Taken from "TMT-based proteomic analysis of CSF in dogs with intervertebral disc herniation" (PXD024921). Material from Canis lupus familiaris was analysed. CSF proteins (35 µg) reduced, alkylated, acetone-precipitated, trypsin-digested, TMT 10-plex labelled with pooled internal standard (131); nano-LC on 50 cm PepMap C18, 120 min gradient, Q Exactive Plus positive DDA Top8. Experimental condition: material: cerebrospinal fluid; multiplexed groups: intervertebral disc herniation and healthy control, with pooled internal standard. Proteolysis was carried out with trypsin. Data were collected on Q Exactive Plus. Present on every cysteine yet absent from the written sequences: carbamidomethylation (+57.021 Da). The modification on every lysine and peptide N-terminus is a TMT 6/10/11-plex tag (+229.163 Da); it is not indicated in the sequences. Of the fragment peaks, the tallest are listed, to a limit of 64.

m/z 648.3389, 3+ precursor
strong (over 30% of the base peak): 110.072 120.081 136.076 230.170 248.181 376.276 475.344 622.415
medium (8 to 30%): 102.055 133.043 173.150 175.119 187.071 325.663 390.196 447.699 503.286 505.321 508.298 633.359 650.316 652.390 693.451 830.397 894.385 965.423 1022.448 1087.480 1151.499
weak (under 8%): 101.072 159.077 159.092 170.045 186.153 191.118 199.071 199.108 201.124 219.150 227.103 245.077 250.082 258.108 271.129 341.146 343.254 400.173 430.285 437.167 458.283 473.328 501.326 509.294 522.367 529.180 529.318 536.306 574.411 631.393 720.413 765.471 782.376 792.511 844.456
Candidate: CLM(+15.99)EDAGEVAFVK - 0.99
Modifications: oxidation on M3 | Calculated monoisotopic mass: 1941.9946 Da | Share of listed intensity explained: 52% | Neutral mass: 1941.995 Da | Order not shown by the fragments: E4-D5
Explained peaks: 376.276 = y1+; 475.344 = y2+; 622.415 = y3+; 693.451 = y4+; 792.511 = y5+; 390.196 = b1+; 503.286 = b2+; 650.316 = b3+; 894.385 = b5+; 965.423 = b6+; 1022.448 = b7+; 1151.499 = b8+; 830.397 = b5-CH4SO+; 258.108 = int AGE; 102.055 = immonium E; 120.081 = immonium F; 133.043 = immonium C(cam); 230.170 = tag ion